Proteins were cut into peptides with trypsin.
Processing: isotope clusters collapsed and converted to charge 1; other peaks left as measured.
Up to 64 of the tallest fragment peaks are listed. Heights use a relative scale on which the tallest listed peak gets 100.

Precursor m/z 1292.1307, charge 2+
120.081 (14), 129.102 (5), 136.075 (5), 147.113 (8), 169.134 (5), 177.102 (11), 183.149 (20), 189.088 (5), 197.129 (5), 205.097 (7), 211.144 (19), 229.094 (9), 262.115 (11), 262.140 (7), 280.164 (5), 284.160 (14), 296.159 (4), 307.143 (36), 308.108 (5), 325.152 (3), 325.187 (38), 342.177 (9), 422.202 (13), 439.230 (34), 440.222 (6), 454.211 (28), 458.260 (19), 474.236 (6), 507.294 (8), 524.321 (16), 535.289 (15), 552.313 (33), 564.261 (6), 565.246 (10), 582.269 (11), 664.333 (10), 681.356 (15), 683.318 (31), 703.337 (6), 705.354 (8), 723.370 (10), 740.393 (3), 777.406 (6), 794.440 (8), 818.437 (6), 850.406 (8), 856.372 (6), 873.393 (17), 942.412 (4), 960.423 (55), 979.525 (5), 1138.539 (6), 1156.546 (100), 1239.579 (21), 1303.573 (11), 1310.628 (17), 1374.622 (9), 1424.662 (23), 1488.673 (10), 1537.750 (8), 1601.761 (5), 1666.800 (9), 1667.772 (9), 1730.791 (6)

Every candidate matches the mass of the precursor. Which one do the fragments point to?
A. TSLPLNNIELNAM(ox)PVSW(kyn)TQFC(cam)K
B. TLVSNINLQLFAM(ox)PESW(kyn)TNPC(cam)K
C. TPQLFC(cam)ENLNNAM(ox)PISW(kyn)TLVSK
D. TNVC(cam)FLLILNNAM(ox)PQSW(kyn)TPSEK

A, TSLPLNNIELNAM(ox)PVSW(kyn)TQFC(cam)K. Totals of matched b and y ions: 15 for A, 2 for B, 1 for C and 1 for D.

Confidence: 90%
Explained peaks: 1156.55: y9, 960.42: y7, 325.19: PLN internal, 307.14: y2, 439.23: PLNN internal, 552.31: PLNNI internal, 683.32: y5, 454.21: y3, 1424.66: y12-CH4SO, 1239.58: y10-CH4SO, 183.15: LP-CO internal, 211.14: LP internal, 1310.63: y11-CH4SO, 873.39: y6, 681.36: PLNNIE internal, 120.08: immonium F, 284.16: b3-H2O, 582.27: y4, 1303.57: y10, 723.37: b7-NH3, 565.25: y4-NH3, 1488.67: y12, 229.09: NN internal, 342.18: LNN internal, 1666.80: y14-CH4SO, 1374.62: y11, 1537.75: y13-CH4SO, 147.11: y1, 1730.79: y14, 703.34: PVSW(kyn)TQ internal, 1138.54: y9-H2O, 564.26: y4-H2O, 856.37: y6-NH3, 474.24: PVSW(kyn) internal, 197.13: PV internal, 308.11: FC(cam) internal, 189.09: b2, 129.10: y1-H2O, 1601.76: y13, 169.13: PV-CO internal, 942.41: y7-H2O, 740.39: b7